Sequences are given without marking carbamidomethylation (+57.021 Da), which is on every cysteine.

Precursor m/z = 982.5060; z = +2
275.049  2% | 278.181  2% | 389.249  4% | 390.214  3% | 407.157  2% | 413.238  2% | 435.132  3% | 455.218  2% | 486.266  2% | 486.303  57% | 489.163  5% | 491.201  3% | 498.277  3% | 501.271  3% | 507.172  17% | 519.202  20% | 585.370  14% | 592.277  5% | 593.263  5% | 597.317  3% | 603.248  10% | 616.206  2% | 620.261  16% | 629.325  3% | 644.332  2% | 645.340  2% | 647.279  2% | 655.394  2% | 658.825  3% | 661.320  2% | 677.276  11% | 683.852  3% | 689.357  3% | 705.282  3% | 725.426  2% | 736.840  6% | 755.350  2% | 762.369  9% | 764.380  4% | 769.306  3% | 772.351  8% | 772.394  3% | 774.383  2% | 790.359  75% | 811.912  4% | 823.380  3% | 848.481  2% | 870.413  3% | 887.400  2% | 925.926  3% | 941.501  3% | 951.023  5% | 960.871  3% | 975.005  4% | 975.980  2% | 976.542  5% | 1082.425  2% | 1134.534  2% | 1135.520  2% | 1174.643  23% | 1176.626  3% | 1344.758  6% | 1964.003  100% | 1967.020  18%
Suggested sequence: TM[Oxidation]EEIGLPTEYVVPLTR (confident, 99%)
Formula: C87H142N20O29S; Error: +0.1 ppm; Taxon: Akkermansia muciniphila; Neutral mass: 1962.997 Da
Annotation: y3 = 389.249 | y4 = 486.303 | y5 = 585.370 | y8 = 976.542 | y10 = 1174.643 | y12 = 1344.758 | b4 = 507.172 | b5 = 620.261 | b6 = 677.276 | b7 = 790.359 | b8 = 887.400 | b4-H2O = 489.163 | b7-H2O = 772.351 | a7 = 762.369 | parent = 1964.003 | int. EIGL = 413.238

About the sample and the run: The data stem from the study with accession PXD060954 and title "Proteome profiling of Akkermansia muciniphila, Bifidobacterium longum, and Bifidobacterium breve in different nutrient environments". The material is from Akkermansia muciniphila ATCC BAA-835. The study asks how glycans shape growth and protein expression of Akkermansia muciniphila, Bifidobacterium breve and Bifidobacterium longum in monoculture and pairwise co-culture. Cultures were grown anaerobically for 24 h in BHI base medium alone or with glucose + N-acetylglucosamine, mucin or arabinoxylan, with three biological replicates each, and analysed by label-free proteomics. The sample: strain: ATCC BAA-835; treatment: monoculture; medium: BHI base medium; material: cell pellet; time: 24 h. The enzyme used for digestion was trypsin. Acquisition was done on timsTOF Pro.